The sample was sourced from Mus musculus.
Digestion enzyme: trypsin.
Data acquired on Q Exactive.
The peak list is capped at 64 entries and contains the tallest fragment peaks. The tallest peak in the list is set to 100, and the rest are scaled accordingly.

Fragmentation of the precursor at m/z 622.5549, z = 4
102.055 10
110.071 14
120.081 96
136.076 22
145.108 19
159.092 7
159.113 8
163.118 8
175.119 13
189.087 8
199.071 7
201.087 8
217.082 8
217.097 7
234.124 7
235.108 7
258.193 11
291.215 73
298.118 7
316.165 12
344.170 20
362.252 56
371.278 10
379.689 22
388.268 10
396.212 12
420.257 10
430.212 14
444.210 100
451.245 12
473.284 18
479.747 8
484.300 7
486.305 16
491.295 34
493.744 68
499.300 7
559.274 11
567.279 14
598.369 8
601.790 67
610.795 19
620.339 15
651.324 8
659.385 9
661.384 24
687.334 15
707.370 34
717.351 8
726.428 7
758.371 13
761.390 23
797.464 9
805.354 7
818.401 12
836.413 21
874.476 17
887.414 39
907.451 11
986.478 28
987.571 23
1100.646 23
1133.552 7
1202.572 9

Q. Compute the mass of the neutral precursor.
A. 2486.190 Da, i.e. (m/z − 1.00728) × 4.

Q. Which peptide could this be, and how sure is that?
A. [+144.1021]-NHYQAEVFSVNFAESEEAK[+144.1021]
Estimated probability: 0.99
Lower-ranked matches: none found

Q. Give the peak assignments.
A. 444.21 (b6^2), 120.08 (imm F), 291.22 (y1), 493.74 (b7^2), 601.79 (b9-18^2), 362.25 (y2), 887.41 (b6), 707.37 (y5), 491.30 (y3), 986.48 (b7), 379.69 (b5^2), 136.08 (imm Y), 836.41 (y6), 344.17 (b4^2), 145.11 (whole tag), 610.80 (b9^2), 473.28 (y3-18), 687.33 (b4), 620.34 (y4), 110.07 (imm H), 567.28 (b8^2), 758.37 (b5), 818.40 (y6-18), 396.21 (b2), 559.27 (b3), 907.45 (y7), 102.06 (imm E), 1202.57 (b9-18), 651.32 (b10-18^2), 217.08 (int ES), 717.35 (b11^2), 189.09 (int ES-28), 201.09 (int AE), 1133.55 (b8), 199.07 (int ES-18), 217.10 (int FS-18), 235.11 (int FS)